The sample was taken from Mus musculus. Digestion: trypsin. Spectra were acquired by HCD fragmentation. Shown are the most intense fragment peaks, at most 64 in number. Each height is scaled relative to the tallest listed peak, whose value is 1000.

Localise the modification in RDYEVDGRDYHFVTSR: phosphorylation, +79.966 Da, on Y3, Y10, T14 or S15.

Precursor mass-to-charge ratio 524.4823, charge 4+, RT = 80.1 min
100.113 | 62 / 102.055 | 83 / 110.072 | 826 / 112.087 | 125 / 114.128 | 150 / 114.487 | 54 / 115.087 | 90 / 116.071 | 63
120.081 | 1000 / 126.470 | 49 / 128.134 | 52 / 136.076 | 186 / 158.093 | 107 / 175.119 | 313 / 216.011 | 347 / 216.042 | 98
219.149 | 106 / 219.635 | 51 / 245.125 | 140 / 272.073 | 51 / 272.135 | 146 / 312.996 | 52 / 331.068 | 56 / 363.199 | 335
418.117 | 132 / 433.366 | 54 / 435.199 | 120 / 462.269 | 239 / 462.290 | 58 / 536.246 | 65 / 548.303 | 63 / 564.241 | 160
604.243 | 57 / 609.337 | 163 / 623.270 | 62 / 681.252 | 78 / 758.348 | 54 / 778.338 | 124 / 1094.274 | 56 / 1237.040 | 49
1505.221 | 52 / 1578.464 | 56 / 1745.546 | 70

The residue carrying it is Y10: RDYEVDGRDY[Phospho]HFVTSR. When tested against y3 at 363.199, y4 at 462.269 and y5 at 609.337, the placement at Y10 holds and the placement at T14 does not. Evidence: y3 at 363.199, y4 at 462.269 and y5 at 609.337. Fits Y10. Does not fit S15. Ion(s) b3 at 435.199, b4 at 564.241 and b6 at 778.338: match for Y10, no match for Y3.

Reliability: confident, 99%
Assigned peaks: 102.06 Imm-E, 110.07 Imm-H, 112.09 Imm-R-NH3, 120.08 Imm-F, 136.08 Imm-Y, 158.09 y1-NH3, 175.12 y1, 216.04 Imm-Y(ph), 245.13 y2-NH3, 272.14 b2, 363.20 y3, 435.20 b3, 462.27 y4, 536.25 a4, 564.24 b4, 609.34 y5, 778.34 b6